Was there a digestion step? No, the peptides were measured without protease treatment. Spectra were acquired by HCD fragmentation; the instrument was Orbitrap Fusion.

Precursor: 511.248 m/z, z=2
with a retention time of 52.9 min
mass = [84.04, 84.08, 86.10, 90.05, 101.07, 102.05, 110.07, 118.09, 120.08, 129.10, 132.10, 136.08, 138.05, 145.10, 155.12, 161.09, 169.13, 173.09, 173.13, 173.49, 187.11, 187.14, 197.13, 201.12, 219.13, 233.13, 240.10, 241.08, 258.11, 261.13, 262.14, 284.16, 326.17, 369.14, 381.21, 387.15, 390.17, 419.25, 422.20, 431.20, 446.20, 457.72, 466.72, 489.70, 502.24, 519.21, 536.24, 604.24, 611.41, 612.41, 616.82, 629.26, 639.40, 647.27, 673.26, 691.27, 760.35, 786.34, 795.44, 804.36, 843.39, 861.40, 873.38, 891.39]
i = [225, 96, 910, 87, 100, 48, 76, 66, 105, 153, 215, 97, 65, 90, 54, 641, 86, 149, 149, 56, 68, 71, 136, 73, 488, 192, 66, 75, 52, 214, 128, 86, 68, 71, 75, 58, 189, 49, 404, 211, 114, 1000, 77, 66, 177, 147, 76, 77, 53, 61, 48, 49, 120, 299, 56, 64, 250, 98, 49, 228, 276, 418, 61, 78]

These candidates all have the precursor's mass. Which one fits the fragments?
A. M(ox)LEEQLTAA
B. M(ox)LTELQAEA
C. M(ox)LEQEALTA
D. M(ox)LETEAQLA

Candidate A: M(ox)LEEQLTAA.

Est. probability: 99%
Identified fragments:
| m/z | ion |
|---|---|
| 84.04 | Imm-E-H2O |
| 86.10 | Imm-L/I |
| 90.05 | y1 |
| 101.07 | Imm-Q |
| 102.05 | Imm-E |
| 161.09 | y2 |
| 197.13 | b2-CH4SO |
| 233.13 | a2 |
| 261.13 | b2 |
| 262.14 | y3 |
| 326.17 | b3-CH4SO |
| 369.14 | internal-EEQ-H2O |
| 387.15 | internal-EEQ |
| 390.17 | b3 |
| 502.24 | p-H2O^2 |
| 519.21 | b4 |
| 629.26 | b5-H2O |
| 647.27 | b5 |
| 760.35 | b6 |
| 843.39 | b7-H2O |
| 861.40 | b7 |
Another precursor seems to contribute: AM(ox)EQQSISI (2+, m/z 511.75): y1 132.10, y2 219.13, y4 419.25, b5 604.24, b6 691.27, b7 804.36, b8 891.39